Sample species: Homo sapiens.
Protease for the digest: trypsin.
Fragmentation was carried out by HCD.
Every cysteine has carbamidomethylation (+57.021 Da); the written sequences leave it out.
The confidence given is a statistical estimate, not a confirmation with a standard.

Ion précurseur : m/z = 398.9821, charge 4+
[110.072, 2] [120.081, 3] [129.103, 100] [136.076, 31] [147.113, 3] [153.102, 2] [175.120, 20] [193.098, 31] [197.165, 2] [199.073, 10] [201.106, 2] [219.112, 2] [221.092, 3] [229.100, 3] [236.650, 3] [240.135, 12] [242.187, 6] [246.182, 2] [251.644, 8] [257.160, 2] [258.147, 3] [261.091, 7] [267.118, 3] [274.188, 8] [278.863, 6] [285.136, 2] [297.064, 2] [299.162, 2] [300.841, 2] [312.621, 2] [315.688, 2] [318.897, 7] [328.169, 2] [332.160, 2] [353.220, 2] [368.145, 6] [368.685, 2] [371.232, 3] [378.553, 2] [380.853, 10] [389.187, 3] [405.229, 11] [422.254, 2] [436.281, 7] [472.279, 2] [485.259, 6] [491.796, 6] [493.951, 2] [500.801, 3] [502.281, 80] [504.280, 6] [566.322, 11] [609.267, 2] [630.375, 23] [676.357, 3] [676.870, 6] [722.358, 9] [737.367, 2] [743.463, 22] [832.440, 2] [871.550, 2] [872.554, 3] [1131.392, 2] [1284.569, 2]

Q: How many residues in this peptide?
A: It has 13 residues.

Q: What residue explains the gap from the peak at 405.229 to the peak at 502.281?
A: The step is 97.052; proline (P) has residue mass 97.053 and matches it.

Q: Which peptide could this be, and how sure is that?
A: LKGYMEKIKPMVR [99%]

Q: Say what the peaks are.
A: 136.076 (Y immonium), 175.120 (y1), 193.098 (internal GY-28), 201.106 (internal PM-28), 221.092 (internal GY), 229.100 (internal PM), 240.135 (internal EK-18), 242.187 (b2), 251.644 (y4^2), 257.160 (y2-17), 258.147 (internal EK), 261.091 (internal ME), 274.188 (y2), 315.688 (y5^2), 328.169 (internal PMV), 389.187 (internal MEK), 405.229 (y3), 436.281 (y7^2), 485.259 (y4-17), 491.796 (y8-18^2), 493.951 (y12^3), 500.801 (y8^2), 502.281 (y4), 566.322 (y9^2), 630.375 (y5), 676.357 (y11^2), 722.358 (b6), 743.463 (y6), 832.440 (b7-18), 871.550 (y7)

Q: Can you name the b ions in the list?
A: b2 and b6.

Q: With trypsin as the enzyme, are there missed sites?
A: 2, C-terminal to K2 and K7.

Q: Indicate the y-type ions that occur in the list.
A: y1, y2, y3, y4, y5, y6, y7, y8, y9, y11 and y12.